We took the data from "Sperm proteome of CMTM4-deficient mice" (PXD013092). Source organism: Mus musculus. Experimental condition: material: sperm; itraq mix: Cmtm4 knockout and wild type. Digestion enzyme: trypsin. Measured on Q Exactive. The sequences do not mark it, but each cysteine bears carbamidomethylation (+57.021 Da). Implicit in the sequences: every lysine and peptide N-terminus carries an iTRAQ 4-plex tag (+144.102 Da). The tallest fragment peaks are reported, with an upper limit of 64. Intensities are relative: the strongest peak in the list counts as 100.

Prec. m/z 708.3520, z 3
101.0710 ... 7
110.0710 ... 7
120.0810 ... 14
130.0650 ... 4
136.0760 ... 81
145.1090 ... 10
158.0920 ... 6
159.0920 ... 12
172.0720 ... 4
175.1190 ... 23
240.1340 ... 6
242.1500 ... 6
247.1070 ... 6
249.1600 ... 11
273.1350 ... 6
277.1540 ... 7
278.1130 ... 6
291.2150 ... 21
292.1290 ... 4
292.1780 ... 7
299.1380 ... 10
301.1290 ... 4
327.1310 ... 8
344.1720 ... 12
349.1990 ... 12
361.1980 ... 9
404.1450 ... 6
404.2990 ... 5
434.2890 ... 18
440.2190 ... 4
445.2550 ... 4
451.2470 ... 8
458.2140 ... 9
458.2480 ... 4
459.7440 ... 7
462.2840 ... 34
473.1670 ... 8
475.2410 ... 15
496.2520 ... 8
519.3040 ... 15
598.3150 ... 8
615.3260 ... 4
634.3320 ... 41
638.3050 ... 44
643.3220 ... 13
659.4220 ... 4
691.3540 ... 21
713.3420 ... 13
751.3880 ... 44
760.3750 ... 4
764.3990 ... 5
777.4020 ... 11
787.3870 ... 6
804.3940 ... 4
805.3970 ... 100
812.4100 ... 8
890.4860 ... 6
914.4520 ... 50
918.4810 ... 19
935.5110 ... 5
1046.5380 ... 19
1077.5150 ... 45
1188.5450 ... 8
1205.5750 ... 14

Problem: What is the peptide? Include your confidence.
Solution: FGIGDGNLQYYLYNWR (confidence 99%)

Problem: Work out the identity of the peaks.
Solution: 805.3970: b7; 136.0760: imm Y; 914.4520: y6; 1077.5150: y7; 751.3880: y5; 638.3050: y4; 634.3320: b5; 462.2840: b3; 175.1190: y1; 691.3540: b6; 1046.5380: b9; 918.4810: b8; 434.2890: a3; 519.3040: b4; 475.2410: y3; 1205.5750: y8; 120.0810: imm F; 159.0920: imm W; 349.1990: b2; 344.1720: y2-17; 249.1600: int. YL-28; 777.4020: a7; 145.1090: whole tag; 361.1980: y2; 458.2140: y3-17; 1188.5450: y8-17; 292.1780: b1; 101.0710: imm Q; 277.1540: int. YL; 278.1130: int. YN; 787.3870: b7-18; 242.1500: int. LQ; 273.1350: int. NW-28; 890.4860: a8; 158.0920: y1-17; 301.1290: int. NW; 440.2190: int. YYL; 292.1290: int. QY; 172.0720: int. GN